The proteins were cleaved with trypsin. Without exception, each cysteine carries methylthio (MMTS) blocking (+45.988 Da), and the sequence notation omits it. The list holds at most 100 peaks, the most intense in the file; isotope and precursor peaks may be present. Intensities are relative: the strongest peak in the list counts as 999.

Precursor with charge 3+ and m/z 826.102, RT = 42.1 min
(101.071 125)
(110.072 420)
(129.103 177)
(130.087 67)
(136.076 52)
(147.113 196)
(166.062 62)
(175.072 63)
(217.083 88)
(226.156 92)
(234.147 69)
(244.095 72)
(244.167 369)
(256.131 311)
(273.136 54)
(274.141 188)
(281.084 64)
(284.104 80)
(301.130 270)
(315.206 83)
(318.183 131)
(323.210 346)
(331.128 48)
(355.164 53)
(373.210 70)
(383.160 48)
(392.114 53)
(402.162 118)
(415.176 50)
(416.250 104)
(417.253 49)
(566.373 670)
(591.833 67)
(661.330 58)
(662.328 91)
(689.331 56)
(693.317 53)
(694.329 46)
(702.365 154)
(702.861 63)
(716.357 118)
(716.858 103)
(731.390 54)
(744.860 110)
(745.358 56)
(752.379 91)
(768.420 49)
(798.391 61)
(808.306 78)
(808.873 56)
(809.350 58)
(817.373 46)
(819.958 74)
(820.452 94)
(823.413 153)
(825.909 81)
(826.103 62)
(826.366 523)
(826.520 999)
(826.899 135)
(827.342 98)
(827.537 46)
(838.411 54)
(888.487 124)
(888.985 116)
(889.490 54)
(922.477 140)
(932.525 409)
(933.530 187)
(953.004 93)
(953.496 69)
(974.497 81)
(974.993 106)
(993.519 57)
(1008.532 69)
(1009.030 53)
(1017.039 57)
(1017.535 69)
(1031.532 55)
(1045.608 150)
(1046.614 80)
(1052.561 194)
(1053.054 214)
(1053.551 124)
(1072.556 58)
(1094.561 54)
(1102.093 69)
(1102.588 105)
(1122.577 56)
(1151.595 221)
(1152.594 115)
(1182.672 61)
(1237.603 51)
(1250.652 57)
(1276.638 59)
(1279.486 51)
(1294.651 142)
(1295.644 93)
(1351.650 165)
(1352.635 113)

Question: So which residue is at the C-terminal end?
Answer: Lysine, K.

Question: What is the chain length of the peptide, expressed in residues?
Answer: Residues: 24.

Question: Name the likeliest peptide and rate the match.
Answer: SSVVAQEHGGITQHIGAFQITAPK (prob. 99%)

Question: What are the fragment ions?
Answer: 110.07: immonium H; 932.53: y9+; 244.17: y2+; 256.13: b3-H2O+; 1053.05: y20++ isotope; 147.11: y1+; 1052.56: y20++; 274.14: b3+; 933.53: y9+ isotope; 129.10: y1-H2O+; 1045.61: y10+; 1294.65: b13+; 101.07: immonium Q; 1053.55: y20++ 2nd isotope; 888.49: y17++; 716.36: b14++; 888.99: y17++ isotope; 974.99: b19++ isotope; 1102.59: y21++ isotope; 416.25: y4+; 716.86: b14++ isotope; 1295.64: b13+ isotope; 953.00: y18++; 226.16: y2-H2O+; 315.21: y3+; 974.50: b19++; 1046.61: y10+ isotope; 819.96: y16++; 373.21: b4+; 1008.53: y19-NH3++; 1017.54: y19++ isotope; 1102.09: y21++; 591.83: y11++; 130.09: y1-NH3+; 175.07: b2+; 826.10: parent+++; 1182.67: y11+; 1276.64: b13-H2O+; 1072.56: b21-H2O++; 1017.04: y19++; 889.49: y17++ 2nd isotope; 838.41: b8+; 1009.03: y19-NH3++ isotope; 417.25: y4+ isotope

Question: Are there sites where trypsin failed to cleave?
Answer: None.

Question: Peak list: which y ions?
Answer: y1, y2, y3, y4, y9, y10, y11, y16, y17, y18, y19, y20 and y21.

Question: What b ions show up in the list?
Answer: b2, b3, b4, b8, b13, b14 and b19.